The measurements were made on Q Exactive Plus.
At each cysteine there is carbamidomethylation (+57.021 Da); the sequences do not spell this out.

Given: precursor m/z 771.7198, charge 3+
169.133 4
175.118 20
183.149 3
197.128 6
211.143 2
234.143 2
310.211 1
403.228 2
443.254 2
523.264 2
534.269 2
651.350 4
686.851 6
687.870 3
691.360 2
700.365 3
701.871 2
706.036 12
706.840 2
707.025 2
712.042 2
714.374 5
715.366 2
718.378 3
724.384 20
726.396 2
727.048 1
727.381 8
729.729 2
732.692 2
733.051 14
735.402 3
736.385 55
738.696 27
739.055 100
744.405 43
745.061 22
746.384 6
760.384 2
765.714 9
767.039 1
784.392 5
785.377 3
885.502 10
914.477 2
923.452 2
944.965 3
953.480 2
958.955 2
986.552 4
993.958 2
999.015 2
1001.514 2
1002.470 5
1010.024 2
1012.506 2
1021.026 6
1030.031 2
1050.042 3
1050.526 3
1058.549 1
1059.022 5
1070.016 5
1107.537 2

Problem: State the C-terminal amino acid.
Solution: Arginine, R.

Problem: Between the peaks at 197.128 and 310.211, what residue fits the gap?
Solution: The residue matching the gap of 113.083 is leucine or isoleucine (L/I), residue mass 113.084.

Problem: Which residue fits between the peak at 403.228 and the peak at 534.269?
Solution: The gap equals 131.041 and corresponds to methionine (M), which has a residue mass of 131.040.

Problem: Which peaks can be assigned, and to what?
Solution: y1 +R 175.118; y3 +LD 403.228; y4 +M 534.269; y6 +PL 744.405; y13++ 784.392; y16++ +AYD 958.955; y17++ +S 1002.470; y18++ +L 1059.022; y19++ +P 1107.537; y19+++ 738.696; b2 +VP 197.128; b3 +L 310.211; b12++ 651.350; b13++ +T 701.871; b14++ +S(ph) 785.377; b18++ 1012.506; b19++ +D 1070.016; y6-H2O 726.396; y6-NH3 727.381; y8-H3PO4 914.477; y13-H3PO4++ 735.402; y17-H3PO4++ 953.480; y17-NH3++ 993.958; y18-H3PO4++ 1010.024; y19-H3PO4++ 1058.549; b14-H3PO4++ 736.385; b19-H3PO4++ 1021.026; a2 169.133; parent-H3PO4+++ 739.055; parent-H2O+++ 765.714; PL-CO internal 183.149; PL internal 211.143

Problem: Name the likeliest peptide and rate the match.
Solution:
1. VPLSAYDRVSGRTS(ph)PLMLDR 98%